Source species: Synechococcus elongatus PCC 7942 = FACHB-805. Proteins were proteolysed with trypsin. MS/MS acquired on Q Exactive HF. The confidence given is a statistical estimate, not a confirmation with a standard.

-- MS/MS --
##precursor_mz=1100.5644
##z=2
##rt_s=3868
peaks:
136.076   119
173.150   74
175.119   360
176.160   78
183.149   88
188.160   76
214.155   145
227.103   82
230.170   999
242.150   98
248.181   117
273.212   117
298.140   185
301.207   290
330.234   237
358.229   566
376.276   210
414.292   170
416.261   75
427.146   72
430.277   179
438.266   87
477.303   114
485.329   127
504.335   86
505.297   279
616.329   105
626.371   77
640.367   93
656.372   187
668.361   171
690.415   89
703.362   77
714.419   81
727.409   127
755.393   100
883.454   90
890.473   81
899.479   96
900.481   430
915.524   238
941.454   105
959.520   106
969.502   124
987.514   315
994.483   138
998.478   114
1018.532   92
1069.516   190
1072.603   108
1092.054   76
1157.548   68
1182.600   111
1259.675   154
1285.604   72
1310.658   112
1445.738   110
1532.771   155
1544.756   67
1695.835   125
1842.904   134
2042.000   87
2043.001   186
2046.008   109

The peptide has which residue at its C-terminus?
Arginine (R)

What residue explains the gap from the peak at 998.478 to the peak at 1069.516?
They sit 71.038 apart, and that matches alanine (A) (residue mass 71.037).

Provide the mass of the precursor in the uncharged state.
First m/z − 1.00728, then × 2: 2199.114 Da.

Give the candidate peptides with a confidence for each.
[+229.1629]-QFYSGEGAIQYAPEAIAR
Confidence: confident, 99%

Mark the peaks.
136.076 = imm(Y), 175.119 = y_1, 214.155 = internal IQ-CO, 227.103 = internal PE, 230.170 = intact tag, 242.150 = internal IQ, 298.140 = internal APE, 330.234 = a_1, 358.229 = b_1, 430.277 = y_4, 477.303 = a_2, 505.297 = b_2, 640.367 = a_3, 656.372 = y_6, 668.361 = b_3, 727.409 = y_7, 755.393 = b_4, 890.473 = y_8, 941.454 = b_6, 998.478 = b_7, 1018.532 = y_9, 1069.516 = b_8, 1092.054 = precursor-NH3++, 1182.600 = b_9, 1259.675 = y_12, 1310.658 = b_10, 1445.738 = y_14, 1532.771 = y_15, 1544.756 = b_12, 1695.835 = y_16, 1842.904 = y_17

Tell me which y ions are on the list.
y1, y4, y6, y7, y8, y9, y12, y14, y15, y16 and y17.

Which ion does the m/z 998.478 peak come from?
The peak at m/z 998.478 is b_7: the first 7 residues (QFYSGEG), charge 1+.

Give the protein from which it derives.
Protein splicing (Intein) site (Synpcc7942_1609, Q31MT0), residues 338 to 355; the same sequence is also encoded elsewhere (other genes: 1).